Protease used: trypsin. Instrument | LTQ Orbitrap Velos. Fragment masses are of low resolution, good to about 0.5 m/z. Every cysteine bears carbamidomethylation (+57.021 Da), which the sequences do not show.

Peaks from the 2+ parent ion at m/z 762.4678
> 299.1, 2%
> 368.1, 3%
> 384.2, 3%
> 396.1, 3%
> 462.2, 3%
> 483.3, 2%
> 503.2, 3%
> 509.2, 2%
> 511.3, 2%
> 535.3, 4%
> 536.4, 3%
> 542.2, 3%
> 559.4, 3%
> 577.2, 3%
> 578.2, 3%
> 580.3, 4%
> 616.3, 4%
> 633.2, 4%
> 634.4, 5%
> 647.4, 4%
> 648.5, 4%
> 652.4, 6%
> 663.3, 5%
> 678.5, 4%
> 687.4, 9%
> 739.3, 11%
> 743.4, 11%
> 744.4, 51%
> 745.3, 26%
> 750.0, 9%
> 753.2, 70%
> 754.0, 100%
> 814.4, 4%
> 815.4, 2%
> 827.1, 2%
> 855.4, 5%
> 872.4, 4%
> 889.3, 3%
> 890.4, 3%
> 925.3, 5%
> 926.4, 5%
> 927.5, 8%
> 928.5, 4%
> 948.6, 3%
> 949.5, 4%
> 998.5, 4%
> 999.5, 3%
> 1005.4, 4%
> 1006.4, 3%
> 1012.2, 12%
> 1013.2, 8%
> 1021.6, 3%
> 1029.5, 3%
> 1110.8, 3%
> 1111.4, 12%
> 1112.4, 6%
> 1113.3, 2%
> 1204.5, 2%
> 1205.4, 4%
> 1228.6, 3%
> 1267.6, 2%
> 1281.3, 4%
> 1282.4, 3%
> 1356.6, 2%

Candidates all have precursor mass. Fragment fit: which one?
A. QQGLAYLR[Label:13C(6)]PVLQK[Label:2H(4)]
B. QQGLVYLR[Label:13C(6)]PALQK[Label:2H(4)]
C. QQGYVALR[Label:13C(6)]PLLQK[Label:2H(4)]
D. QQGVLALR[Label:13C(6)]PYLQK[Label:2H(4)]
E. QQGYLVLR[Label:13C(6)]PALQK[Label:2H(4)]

D fits best.

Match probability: 0.99
Assignments:
mz,ion
396.1,b(4)-NH3
509.2,b(5)-NH3
580.3,b(6)-NH3
652.4,y(5)
687.4,b(12)²⁺
753.2,parent-H2O²⁺
814.4,y(6)
815.4,y(6) 13C
855.4,b(8)-NH3
872.4,b(8)
927.5,y(7)
928.5,y(7) 13C
998.5,y(8)
999.5,y(8) 13C
1111.4,y(9)
1112.4,y(9) 13C
1228.6,b(11)-NH3
1267.6,y(11)
1356.6,b(12)-NH3